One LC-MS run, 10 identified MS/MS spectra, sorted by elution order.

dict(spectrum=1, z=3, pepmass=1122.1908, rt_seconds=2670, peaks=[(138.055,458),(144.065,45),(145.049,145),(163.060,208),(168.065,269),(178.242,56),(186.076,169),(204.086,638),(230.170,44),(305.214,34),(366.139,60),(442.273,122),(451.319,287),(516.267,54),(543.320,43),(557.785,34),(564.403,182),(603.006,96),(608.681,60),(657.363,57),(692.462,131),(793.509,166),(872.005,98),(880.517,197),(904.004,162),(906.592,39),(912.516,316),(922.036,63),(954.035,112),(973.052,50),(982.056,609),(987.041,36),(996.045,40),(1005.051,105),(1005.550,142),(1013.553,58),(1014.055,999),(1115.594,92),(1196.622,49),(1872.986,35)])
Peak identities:
ion	m/z
Y1++	1014.055
ox HexNAc	204.086
ox HexNAc fragment	138.055
Y0++	912.516
y1	451.319
ox HexNAc-2H2O	168.065
y2	564.403
ox HexNAc-H2O	186.076
y4	793.509
y3	692.462
b1	442.273
Y2++	1115.594
ox HexHexNAc	366.139
Y0+++	608.681
b3	657.363
b6++	516.267
Y3++	1196.622
ox HexNAc fragment	144.065
b2	543.320
y5	906.592
intact tag	305.214
b7-H2O++	557.785
Possible identities:
#1 [TMTpro]-HTNM[Oxidation]N[Glycan:HexNAc2Hex7]LTQLK[TMTpro] (prob. 90%)
Modified residues: a TMTpro tag on the N-terminus, oxidation on M4, an N-glycan of composition HexNAc2Hex7 on N5 and a TMTpro tag on K10; Cleavages seen: 8 of 9; Precursor neutral mass: 3363.551 Da

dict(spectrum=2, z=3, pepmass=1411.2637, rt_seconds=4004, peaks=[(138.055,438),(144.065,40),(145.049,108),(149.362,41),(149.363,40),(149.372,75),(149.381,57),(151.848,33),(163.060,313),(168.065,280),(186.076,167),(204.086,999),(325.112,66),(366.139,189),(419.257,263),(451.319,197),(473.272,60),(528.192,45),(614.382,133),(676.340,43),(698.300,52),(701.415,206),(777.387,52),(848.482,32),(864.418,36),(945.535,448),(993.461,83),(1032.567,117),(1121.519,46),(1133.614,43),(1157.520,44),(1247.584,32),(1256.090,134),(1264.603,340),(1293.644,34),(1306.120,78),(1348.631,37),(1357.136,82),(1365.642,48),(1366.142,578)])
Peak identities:
ion	m/z
ox HexNAc	204.086
Y1++	1366.142
y5	945.535
ox HexNAc fragment	138.055
Y0++	1264.603
ox HexNAc-2H2O	168.065
b1	419.257
y3	701.415
y1	451.319
ox HexHexNAc	366.139
ox HexNAc-H2O	186.076
y2	614.382
y6	1032.567
b6	993.461
y5++	473.272
b4	777.387
b7	1121.519
ox Hex2HexNAc	528.192
b3	676.340
y7	1133.614
ox HexNAc fragment	144.065
b5	864.418
y8	1293.644
y4	848.482
Possible identities:
#1 [TMTpro]-NPC[Carbamidomethyl]TSEQN[Glycan:HexNAc2Hex8]C[Carbamidomethyl]TSPFSYK[TMTpro] at M+1 (prob. 90%)
Modified residues: a TMTpro tag on the N-terminus, carbamidomethylation on C3, an N-glycan of composition HexNAc2Hex8 on N8, carbamidomethylation on C9 and a TMTpro tag on K16; Cleavages seen: 14 of 15; Precursor neutral mass: 4230.769 Da (M+1 peak)

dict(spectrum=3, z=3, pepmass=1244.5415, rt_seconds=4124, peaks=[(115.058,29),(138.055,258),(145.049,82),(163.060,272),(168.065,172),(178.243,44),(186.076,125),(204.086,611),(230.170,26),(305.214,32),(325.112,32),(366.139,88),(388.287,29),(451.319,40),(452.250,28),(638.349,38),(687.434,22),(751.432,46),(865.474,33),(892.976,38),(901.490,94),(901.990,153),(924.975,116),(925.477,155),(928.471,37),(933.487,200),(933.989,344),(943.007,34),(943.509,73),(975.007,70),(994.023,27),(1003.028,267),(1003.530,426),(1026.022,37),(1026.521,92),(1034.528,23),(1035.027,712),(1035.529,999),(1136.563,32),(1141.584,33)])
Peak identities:
ion	m/z
Y1++ 13C	1035.529
Y1++	1035.027
ox HexNAc	204.086
Y0++ 13C	933.989
ox HexNAc fragment	138.055
Y0++	933.487
ox HexNAc-2H2O	168.065
ox HexNAc-H2O	186.076
ox HexHexNAc	366.139
b4	751.432
y1	451.319
b3	638.349
b7	1141.584
b5	865.474
Y2++	1136.563
intact tag	305.214
b1	452.250
b4-CH4SO	687.434
Possible identities:
#1 [TMTpro]-M[Oxidation]SVINFEC[Carbamidomethyl]N[Glycan:HexNAc2Hex9]K[TMTpro] at M+1 (prob. 90%)
Modified residues: a TMTpro tag on the N-terminus, oxidation on M1, carbamidomethylation on C8, an N-glycan of composition HexNAc2Hex9 on N9 and a TMTpro tag on K10; Cleavages seen: 6 of 9; Precursor neutral mass: 3730.603 Da (M+1 peak)

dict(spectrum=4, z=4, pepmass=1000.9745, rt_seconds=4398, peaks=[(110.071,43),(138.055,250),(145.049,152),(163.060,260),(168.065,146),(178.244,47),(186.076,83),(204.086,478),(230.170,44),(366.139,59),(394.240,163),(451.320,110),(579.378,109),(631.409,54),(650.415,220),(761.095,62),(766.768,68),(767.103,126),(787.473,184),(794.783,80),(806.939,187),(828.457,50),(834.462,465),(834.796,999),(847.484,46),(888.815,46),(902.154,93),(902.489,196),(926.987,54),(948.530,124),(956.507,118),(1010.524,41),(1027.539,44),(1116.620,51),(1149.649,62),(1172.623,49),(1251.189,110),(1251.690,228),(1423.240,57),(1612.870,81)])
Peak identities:
ion	m/z
Y1+++ 13C	834.796
ox HexNAc	204.086
Y1+++	834.462
ox HexNAc fragment	138.055
Y1++ 13C	1251.690
y3	650.415
Y2+++ 13C	902.489
y4	787.473
y4++	394.240
ox HexNAc-2H2O	168.065
Y0+++ 13C	767.103
y1	451.320
Y1++	1251.189
y2	579.378
Y2+++	902.154
ox HexNAc-H2O	186.076
Y0+++	766.768
Y0++	1149.649
ox HexHexNAc	366.139
b8-H2O	1116.620
imm(H)	110.071
Possible identities:
#1 [TMTpro]-LEN[Glycan:HexNAc2Hex8]ITTGTYTIHAQK[TMTpro] (prob. 90%)
Modified residues: a TMTpro tag on the N-terminus, an N-glycan of composition HexNAc2Hex8 on N3 and a TMTpro tag on K15; Cleavages seen: 4 of 14; Precursor neutral mass: 3999.869 Da

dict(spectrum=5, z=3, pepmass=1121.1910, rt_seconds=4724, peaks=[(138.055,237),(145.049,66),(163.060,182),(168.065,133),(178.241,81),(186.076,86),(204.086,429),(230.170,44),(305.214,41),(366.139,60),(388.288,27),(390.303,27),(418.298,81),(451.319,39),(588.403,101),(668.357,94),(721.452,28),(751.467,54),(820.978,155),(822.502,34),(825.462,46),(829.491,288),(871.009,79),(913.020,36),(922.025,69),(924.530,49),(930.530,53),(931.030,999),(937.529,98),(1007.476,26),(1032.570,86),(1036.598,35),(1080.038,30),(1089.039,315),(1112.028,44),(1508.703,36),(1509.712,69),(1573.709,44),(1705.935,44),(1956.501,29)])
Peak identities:
ion	m/z
Y1++	931.030
ox HexNAc	204.086
Y0++	829.491
ox HexNAc fragment	138.055
ox HexNAc-2H2O	168.065
b3	588.403
b6	937.529
ox HexNAc-H2O	186.076
Y2++	1032.570
b1	418.298
ox HexHexNAc	366.139
b4	751.467
intact tag	305.214
y1	451.319
b7	1036.598
b5	822.502
y4	721.452
a1	390.303
Possible identities:
#1 [TMTpro]-LGIYADVGN[Glycan:HexNAc2Hex8]K[TMTpro] at M+1 (prob. 90%)
Modified residues: a TMTpro tag on the N-terminus, an N-glycan of composition HexNAc2Hex8 on N9 and a TMTpro tag on K10; Cleavages seen: 7 of 9; Precursor neutral mass: 3360.551 Da (M+1 peak)

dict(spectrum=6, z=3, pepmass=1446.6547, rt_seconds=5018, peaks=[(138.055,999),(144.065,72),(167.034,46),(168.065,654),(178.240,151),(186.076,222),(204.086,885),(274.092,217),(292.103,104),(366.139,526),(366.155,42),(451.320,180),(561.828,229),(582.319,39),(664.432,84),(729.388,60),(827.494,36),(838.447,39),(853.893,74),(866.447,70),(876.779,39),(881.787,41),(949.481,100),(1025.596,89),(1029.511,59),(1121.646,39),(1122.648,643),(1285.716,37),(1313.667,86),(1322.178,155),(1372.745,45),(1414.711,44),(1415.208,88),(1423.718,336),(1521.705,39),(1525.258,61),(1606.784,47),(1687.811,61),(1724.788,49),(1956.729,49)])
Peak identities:
ion	m/z
ox HexNAc fragment	138.055
ox HexNAc	204.086
ox HexNAc-2H2O	168.065
y7	1122.648
ox HexHexNAc	366.139
Y1++	1423.718
y7++	561.828
ox HexNAc-H2O	186.076
ox NeuAc-H2O	274.092
y1	451.320
Y0++	1322.178
ox NeuAc	292.103
y13-NH3++	949.481
y6	1025.596
y3	664.432
ox HexNAc fragment	144.065
b4	866.447
Y2++	1525.258
b3	729.388
b5	1029.511
y9	1372.745
Y0+++	881.787
b2	582.319
b9	1521.705
y8	1285.716
y4	827.494
Possible identities:
#1 [TMTpro]-NYFHYNQSYPPTYNVK[TMTpro] plus an N-glycan near 1695 Da; its composition is open (prob. 90%)
Precursor neutral mass: 4336.942 Da

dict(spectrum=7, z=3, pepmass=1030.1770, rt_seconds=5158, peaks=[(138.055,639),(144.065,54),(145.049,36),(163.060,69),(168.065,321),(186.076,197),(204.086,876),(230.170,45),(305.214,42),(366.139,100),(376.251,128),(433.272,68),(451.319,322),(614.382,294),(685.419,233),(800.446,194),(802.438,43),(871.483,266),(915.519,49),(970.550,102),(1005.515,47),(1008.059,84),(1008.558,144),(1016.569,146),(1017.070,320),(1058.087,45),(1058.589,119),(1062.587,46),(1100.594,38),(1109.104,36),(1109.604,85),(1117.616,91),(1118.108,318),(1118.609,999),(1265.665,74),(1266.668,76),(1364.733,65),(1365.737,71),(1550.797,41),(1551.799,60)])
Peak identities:
ion	m/z
Y1++ 13C	1118.609
ox HexNAc	204.086
ox HexNAc fragment	138.055
y1	451.319
ox HexNAc-2H2O	168.065
Y0++ 13C	1017.070
Y1++	1118.108
y2	614.382
y5	871.483
y3	685.419
ox HexNAc-H2O	186.076
y4	800.446
Y0++	1016.569
b1	376.251
y6	970.550
ox HexHexNAc	366.139
y7	1117.616
b2	433.272
ox HexNAc fragment	144.065
b7	915.519
b8	1062.587
b6	802.438
intact tag	305.214
y7-NH3	1100.594
Possible identities:
#1 [TMTpro]-AGPN[Glycan:HexNAc2Hex4]GTLFVADAYK[TMTpro] at M+2 (prob. 90%)
Modified residues: a TMTpro tag on the N-terminus, an N-glycan of composition HexNAc2Hex4 on N4 and a TMTpro tag on K14; Cleavages seen: 10 of 13; Precursor neutral mass: 3087.509 Da (M+2 peak)

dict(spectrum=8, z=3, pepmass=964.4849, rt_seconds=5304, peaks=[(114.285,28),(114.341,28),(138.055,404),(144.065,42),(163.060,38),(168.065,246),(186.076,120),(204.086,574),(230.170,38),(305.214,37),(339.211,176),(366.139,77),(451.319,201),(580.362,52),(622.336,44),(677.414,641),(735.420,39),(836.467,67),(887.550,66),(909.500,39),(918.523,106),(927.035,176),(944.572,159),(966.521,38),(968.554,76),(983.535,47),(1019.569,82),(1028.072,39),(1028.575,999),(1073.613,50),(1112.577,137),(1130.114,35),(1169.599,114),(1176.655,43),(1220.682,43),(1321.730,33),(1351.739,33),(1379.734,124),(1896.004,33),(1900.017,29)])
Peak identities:
ion	m/z
Y1++	1028.575
y3	677.414
ox HexNAc	204.086
ox HexNAc fragment	138.055
ox HexNAc-2H2O	168.065
y1	451.319
Y0++	927.035
y3++	339.211
y6	944.572
ox HexNAc-H2O	186.076
ox HexHexNAc	366.139
y5	887.550
y2	580.362
y7	1073.613
y8	1220.682
b8	1176.655
ox HexNAc fragment	144.065
b5	909.500
b6	966.521
intact tag	305.214
Y2++	1130.114
y9	1321.730
Possible identities:
#1 [TMTpro]-N[Glycan:HexNAc2Hex3Fuc1]LTFEGPLPEK[TMTpro] (prob. 90%)
Modified residues: a TMTpro tag on the N-terminus, an N-glycan of composition HexNAc2Hex3Fuc1 on N1 and a TMTpro tag on K11; Cleavages seen: 8 of 10; Precursor neutral mass: 2890.433 Da

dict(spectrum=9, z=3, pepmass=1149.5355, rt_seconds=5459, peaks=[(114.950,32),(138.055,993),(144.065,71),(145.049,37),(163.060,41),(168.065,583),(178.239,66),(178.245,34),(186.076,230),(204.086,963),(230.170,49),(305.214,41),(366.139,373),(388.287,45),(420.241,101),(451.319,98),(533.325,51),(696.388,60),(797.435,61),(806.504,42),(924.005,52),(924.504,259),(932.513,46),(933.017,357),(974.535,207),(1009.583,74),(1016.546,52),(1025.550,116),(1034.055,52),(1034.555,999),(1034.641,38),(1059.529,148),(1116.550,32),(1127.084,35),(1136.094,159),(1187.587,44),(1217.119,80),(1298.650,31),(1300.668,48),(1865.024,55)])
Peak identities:
ion	m/z
Y1++	1034.555
ox HexNAc fragment	138.055
ox HexNAc	204.086
ox HexNAc-2H2O	168.065
ox HexHexNAc	366.139
Y0++	933.017
ox HexNAc-H2O	186.076
Y2++	1136.094
b6	1059.529
b1	420.241
y1	451.319
Y3++	1217.119
ox HexNAc fragment	144.065
b4	797.435
b3	696.388
Y0	1865.024
b2	533.325
b9	1300.668
b8	1187.587
y5	806.504
intact tag	305.214
b7	1116.550
Possible identities:
#1 [TMTpro]-DIYTFDGALN[Glycan:HexNAc3Hex6]K[TMTpro] (prob. 90%)
Modified residues: a TMTpro tag on the N-terminus, an N-glycan of composition HexNAc3Hex6 on N10 and a TMTpro tag on K11; Cleavages seen: 9 of 10; Precursor neutral mass: 3445.585 Da

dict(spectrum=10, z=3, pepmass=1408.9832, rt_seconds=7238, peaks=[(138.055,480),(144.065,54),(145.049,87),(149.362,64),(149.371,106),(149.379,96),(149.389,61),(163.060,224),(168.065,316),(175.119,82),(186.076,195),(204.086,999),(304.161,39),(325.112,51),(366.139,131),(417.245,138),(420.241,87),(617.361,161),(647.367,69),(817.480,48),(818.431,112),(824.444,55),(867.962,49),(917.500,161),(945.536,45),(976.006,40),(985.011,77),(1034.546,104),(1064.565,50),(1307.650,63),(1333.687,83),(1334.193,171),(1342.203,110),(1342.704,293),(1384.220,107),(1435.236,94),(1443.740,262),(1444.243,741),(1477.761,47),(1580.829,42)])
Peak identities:
ion	m/z
ox HexNAc	204.086
Y1++ 13C	1444.243
ox HexNAc fragment	138.055
ox HexNAc-2H2O	168.065
Y0++ 13C	1342.704
Y1++	1443.740
ox HexNAc-H2O	186.076
b6	917.500
y5	617.361
y3	417.245
ox HexHexNAc	366.139
b5	818.431
Y0++	1342.203
b1	420.241
y1	175.119
b3	647.367
b9	1307.650
ox HexNAc fragment	144.065
b7	1064.565
y7	817.480
b11	1477.761
y8	945.536
y2	304.161
Possible identities:
#1 [TMTpro]-DLNGNVFQDAVFN[Glycan:HexNAc2Hex7]QTVTVIER at M+1 (prob. 90%)
Modified residues: a TMTpro tag on the N-terminus and an N-glycan of composition HexNAc2Hex7 on N13; Cleavages seen: 13 of 20; Precursor neutral mass: 4223.928 Da (M+1 peak)

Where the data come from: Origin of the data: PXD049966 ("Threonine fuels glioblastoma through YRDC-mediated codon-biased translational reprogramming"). Sampled organism(s): Homo sapiens. The study asks how threonine and the tRNA t6A-modifying enzyme YRDC support elevated translation in glioblastoma stem cells. Proteomes of patient-derived glioblastoma stem cells grown in control or threonine-altered medium were compared using multiplexed TMTpro labelling. Cell pellets lysed in NP-40 buffer with protease and phosphatase inhibitors; 50 µg protein trypsin-digested, TMTpro labelled, fractionated, and analysed on an Orbitrap Fusion Lumos with MS2 acquisition. Sample details: strain: GSC456; material: glioblastoma stem cells; health: glioblastoma; fraction: 04. Proteins were cut into peptides with trypsin. Acquired on Orbitrap Fusion Lumos with HCD.